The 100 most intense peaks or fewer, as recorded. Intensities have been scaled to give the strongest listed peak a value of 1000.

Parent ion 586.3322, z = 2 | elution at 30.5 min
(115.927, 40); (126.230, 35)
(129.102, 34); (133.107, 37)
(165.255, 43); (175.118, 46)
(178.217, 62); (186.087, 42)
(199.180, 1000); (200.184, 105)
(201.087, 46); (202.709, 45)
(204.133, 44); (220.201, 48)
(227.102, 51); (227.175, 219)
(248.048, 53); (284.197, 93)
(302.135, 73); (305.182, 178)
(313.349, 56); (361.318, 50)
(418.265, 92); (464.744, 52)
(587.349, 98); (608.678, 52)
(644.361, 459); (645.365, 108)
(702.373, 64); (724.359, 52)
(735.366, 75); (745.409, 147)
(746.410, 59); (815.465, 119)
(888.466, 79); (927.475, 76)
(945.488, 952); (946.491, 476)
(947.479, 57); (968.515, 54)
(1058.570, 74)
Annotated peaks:
204.133,y2 +GK
305.182,y3 +T
418.265,y4 +I
644.361,y6 +PE
745.409,y7 +T
888.466,y8 +E(me)
945.488,y9 +G
1058.570,y10 +I
227.175,b2 +LI
284.197,b3 +G
129.102,y1-H2O
927.475,y9-H2O
199.180,a2
201.087,internal GE(me)
227.102,internal PE
302.135,internal GE(me)T
200.184,a2+i
645.365,y6+i
746.410,y7+i
946.491,y9+i
Suggested sequence: LIGE(me)TPEITGK (probable)
Mods: methylation on E4
Calculated monoisotopic mass: 1170.6496 Da
Explained intensity: 79%
Protein match: Uncharacterized protein (Fjoh_2059, A5FI83)
Position in protein: 1363-1373
Measured neutral mass: 1170.650 Da
Stretches of unproven order: P6-E7, G10-K11

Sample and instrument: Sample: Flavobacterium johnsoniae UW101. Sample conditions: strain: UW101; extract: SDS-PAGE gel bands, trypsin digest. Digestion enzyme: trypsin. Instrument used: Orbitrap Fusion Lumos.